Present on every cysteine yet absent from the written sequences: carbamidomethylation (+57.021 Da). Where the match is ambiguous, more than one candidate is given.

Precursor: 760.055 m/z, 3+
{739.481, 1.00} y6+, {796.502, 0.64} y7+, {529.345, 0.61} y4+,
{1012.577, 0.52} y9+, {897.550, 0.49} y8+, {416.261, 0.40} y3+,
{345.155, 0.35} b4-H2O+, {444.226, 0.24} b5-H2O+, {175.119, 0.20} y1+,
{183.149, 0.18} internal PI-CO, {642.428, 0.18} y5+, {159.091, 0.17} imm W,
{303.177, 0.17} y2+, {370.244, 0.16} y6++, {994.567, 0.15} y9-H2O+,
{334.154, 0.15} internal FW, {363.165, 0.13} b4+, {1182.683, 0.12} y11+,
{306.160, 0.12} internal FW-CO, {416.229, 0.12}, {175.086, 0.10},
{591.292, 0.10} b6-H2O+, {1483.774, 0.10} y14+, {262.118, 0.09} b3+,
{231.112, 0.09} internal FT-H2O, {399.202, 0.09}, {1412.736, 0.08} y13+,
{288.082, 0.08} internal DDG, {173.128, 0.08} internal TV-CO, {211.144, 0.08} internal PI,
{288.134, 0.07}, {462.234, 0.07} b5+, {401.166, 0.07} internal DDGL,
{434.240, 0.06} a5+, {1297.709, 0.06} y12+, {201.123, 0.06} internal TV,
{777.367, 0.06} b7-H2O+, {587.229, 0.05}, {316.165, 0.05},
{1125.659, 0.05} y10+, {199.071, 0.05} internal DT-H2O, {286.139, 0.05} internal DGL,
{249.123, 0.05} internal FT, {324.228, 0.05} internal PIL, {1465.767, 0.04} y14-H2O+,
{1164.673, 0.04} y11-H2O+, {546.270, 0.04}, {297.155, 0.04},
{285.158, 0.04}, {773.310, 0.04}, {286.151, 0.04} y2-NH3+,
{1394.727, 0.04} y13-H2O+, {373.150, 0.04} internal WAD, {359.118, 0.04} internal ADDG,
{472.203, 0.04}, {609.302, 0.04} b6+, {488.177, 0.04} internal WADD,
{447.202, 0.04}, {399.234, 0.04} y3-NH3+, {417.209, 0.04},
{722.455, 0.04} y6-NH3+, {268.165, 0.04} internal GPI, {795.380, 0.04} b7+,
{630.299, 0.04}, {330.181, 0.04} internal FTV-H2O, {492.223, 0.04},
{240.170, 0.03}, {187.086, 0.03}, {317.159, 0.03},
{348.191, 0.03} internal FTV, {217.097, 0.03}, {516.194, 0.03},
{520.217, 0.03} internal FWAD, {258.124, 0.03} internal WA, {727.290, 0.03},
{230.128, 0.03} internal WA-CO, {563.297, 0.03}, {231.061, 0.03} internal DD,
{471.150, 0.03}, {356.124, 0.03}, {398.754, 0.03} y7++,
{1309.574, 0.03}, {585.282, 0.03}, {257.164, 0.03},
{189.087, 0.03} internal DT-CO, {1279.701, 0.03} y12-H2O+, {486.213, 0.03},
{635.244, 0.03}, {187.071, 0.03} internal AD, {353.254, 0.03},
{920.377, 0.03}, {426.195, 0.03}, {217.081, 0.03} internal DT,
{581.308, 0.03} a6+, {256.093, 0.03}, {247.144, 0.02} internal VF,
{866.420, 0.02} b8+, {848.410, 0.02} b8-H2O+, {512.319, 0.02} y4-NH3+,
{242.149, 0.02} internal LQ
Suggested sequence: GGFTVFWADDGLDTGPILLQR - high
Theoretical neutral mass: 2277.1430 Da
From protein: formyltetrahydrofolate dehydrogenase (aldh1l1, A0A8C4HCS5)
Residues: 173-193
Taxon: Dicentrarchus labrax
Residues the ladder does not order: G1-F3

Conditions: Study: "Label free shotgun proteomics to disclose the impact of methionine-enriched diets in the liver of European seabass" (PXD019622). Organism of origin: Dicentrarchus labrax. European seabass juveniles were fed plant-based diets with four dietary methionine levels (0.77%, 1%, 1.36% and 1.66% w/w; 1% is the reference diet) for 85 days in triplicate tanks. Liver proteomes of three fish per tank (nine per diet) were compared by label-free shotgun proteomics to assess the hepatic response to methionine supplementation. Experimental condition: material: liver; time: 85 days of feeding. Protease: trypsin. Spectrometer: Q Exactive.